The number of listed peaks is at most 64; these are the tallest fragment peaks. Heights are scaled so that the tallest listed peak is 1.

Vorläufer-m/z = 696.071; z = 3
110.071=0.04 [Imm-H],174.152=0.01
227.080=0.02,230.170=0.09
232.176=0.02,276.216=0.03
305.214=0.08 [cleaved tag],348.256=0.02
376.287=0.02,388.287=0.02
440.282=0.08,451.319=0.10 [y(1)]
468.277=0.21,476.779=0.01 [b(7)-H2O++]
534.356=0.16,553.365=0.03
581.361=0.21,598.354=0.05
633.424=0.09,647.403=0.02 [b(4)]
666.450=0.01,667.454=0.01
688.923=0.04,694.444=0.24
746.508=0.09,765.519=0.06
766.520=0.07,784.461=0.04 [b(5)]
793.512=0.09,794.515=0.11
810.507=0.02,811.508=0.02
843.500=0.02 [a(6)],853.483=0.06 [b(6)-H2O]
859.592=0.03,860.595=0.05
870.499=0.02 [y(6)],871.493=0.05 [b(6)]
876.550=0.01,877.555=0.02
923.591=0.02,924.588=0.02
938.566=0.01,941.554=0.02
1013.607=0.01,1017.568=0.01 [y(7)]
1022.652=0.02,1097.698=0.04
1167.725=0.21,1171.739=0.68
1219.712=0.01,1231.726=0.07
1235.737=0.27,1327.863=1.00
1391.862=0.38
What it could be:
1. [TMTpro]-IGATHSVVFGGFSAK[TMTpro], probability 0.90
Modified residues: a TMTpro tag on the N-terminus and a TMTpro tag on K15
Theoretical neutral mass: 2085.1868 Da
Intensity explained: 9%

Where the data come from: Enzymatic digestion was performed using trypsin. Acquisition was done on Orbitrap Exploris 480. Fragments with a clear isotope pattern were recalculated as singly charged ions.